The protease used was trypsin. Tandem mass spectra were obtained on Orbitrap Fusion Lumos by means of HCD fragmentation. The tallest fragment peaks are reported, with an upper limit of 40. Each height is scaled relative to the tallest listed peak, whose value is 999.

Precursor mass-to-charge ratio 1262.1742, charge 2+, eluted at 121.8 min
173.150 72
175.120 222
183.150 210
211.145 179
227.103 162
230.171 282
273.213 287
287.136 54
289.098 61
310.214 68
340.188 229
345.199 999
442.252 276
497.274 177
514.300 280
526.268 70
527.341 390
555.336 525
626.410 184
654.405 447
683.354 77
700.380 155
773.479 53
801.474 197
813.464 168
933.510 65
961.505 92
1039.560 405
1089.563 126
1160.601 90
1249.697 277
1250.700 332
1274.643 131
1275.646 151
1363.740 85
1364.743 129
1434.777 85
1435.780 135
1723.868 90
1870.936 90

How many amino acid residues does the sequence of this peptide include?
Residue count: 19.

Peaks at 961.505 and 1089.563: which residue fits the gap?
The match is glutamine (Q): gap 128.058, residue mass 128.059.

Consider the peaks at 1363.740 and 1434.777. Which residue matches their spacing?
Spacing 71.037 -> alanine (A), residue mass 71.037.

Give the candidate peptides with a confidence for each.
[TMT6plex]-DPIVFC[Carbamidomethyl]QANPIPEIWPIER 99%

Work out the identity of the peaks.
  175.120 y1
  514.300 y4
  700.380 y5
  813.464 y6
  1039.560 y8
  1249.697 y10
  1363.740 y11
  1434.777 y12
  345.199 b1
  442.252 b2
  555.336 b3
  654.405 b4
  801.474 b5
  961.505 b6
  1089.563 b7
  1160.601 b8
  1274.643 b9
  287.136 y2-NH3
  497.274 y4-NH3
  683.354 y5-NH3
  527.341 a3
  626.410 a4
  773.479 a5
  933.510 a6
  183.150 int PI-CO
  211.145 int PI
  227.103 int PE
  289.098 int C[Carbamidomethyl]Q
  310.214 int PIV
  340.188 int IPE
  526.268 int PEIW
  230.171 cleaved tag
  1250.700 y10+i
  1275.646 b9+i
  1364.743 y11+i
  1435.780 y12+i

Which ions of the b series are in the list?
b1, b2, b3, b4, b5, b6, b7, b8 and b9.

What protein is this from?
Malate dehydrogenase (Oxaloacetate-decarboxylating) (NADP(+)) (Dhaf_3085, B8G047), residues 284 to 302.

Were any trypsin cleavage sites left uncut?
The peptide contains none.